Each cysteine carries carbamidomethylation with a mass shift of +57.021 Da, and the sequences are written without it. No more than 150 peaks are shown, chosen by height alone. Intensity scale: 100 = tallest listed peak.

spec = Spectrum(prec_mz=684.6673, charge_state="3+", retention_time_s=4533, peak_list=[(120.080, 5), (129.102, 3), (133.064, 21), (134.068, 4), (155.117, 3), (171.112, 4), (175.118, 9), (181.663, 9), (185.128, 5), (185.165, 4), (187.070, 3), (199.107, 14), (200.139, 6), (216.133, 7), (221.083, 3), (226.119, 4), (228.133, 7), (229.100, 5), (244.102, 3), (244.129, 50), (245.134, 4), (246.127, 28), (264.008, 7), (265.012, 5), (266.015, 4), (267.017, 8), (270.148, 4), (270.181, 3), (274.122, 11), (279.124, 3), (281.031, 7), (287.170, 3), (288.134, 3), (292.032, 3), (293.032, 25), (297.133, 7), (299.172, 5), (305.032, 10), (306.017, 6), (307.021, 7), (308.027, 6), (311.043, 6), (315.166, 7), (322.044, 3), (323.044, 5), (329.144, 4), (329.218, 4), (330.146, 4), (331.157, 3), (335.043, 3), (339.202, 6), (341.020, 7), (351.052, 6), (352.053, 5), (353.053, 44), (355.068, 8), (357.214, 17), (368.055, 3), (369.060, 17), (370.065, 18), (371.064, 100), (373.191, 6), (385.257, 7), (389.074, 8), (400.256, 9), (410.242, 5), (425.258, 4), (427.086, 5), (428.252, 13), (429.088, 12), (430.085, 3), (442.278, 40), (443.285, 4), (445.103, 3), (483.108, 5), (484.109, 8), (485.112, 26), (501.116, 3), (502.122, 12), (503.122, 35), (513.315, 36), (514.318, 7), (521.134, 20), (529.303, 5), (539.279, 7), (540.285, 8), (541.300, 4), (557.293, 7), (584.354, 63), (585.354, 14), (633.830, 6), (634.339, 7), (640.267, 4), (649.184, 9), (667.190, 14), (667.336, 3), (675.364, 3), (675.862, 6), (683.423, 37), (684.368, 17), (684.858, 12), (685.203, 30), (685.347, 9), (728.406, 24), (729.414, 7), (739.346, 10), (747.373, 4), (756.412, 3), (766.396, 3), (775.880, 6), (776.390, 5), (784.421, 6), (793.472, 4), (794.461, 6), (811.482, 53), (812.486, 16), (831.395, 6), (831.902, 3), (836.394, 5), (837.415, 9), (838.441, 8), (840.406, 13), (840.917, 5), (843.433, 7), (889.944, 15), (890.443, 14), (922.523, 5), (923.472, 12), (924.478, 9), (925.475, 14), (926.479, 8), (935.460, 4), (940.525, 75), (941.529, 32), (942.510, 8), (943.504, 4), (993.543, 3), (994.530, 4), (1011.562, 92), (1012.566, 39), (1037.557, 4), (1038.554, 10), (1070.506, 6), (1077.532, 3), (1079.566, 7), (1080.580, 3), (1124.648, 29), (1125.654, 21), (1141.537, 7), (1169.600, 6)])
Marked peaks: y1 +R 175.12 | y8 728.41 | y9 +D 843.43 | y10 +V 942.51 | y11 +H 1079.57 | y11^2+ 540.29 | y15^2+ 747.37 | y16^2+ +G 775.88 | y17^2+ +E 840.41 | y18^2+ +V 889.94 | b2 +CL 274.12 | b3 +V 373.19 | y10-NH3 925.48 | y17-H2O^2+ 831.40 | a2 246.13 | y8 iso1 729.41 | y17-H2O^2+ iso1 831.90 | y18^2+ iso1 890.44 | y10-NH3 iso1 926.48
Shortlist:
1. CLVEGADEVHVDPGIAASGR (highly likely)
PTMs: only the fixed ones
Formula: C85H138N26O31S
Mass error: +2.9 ppm
Explained intensity: 11%
Bonds covered: 9 of 19
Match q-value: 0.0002
Taxon: Mycobacterium tuberculosis
Looks chimeric with: SGVLAEQVAAGPLR/2 at m/z 684.39, with b3 244.13 | b4 357.21 | y3 385.26 | b5 428.25 | y4 442.28 | y5 513.32 | b6 557.29 | y6 584.35 | y7 683.42 | b8 784.42 | y8 811.48 | y9 940.53 | y10 1011.56 | y11 1124.65

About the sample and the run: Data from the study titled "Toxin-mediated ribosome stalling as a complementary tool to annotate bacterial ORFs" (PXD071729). In terms of species, the sample is from Mycobacterium tuberculosis H37Rv. The proteins were cleaved with trypsin. Instrument for these spectra: Orbitrap Eclipse.